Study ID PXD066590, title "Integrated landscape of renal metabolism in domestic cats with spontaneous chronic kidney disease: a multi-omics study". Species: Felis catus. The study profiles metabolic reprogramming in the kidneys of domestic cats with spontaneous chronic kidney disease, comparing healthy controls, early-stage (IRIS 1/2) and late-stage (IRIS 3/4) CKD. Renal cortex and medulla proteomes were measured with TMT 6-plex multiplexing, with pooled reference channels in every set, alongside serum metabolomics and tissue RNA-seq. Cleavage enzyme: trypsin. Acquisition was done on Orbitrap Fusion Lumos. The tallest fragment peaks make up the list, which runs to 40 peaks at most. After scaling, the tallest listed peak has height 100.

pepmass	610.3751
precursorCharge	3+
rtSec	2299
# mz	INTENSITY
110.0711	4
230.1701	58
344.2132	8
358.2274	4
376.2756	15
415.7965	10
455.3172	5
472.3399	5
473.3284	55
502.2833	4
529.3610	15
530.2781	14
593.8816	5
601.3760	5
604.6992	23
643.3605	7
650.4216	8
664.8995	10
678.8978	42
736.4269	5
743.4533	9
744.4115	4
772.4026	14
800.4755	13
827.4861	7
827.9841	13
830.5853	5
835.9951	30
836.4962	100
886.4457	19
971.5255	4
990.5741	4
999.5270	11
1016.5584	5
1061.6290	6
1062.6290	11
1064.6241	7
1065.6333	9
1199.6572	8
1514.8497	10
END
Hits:
- (tmt)-NGELENIK(tmt)PK(tmt) (high, 99%)
Molecular formula: C73[13C]12H144N17[15N]3O23
Monoisotopic mass: 1828.1027 Da
Cleavages seen: 8 of 9
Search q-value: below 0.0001
From protein: Platelet-activating factor acetylhydrolase IB subunit alpha2 (PAFAH1B2, A0ABI8AD62)
Residues: 103-112
Protein's organism: Felis catus
Precursor neutral mass: 1828.103 Da
Order not shown by the fragments: G2-E3
Marked peaks: 230.1701 = tag ion, 344.2132 = b1, 376.2756 = y1, 415.7965 = y3(2+), 455.3172 = y2-H2O, 472.3399 = y4(2+), 473.3284 = y2, 502.2833 = a3, 529.3610 = y5(2+), 530.2781 = b3, 593.8816 = y6(2+), 604.6992 = precursor-NH3(3+), 643.3605 = b4, 650.4216 = y7(2+), 678.8978 = b8(2+), 743.4533 = y9(2+), 744.4115 = a5, 772.4026 = b5, 830.5853 = y3, 886.4457 = b6, 999.5270 = b7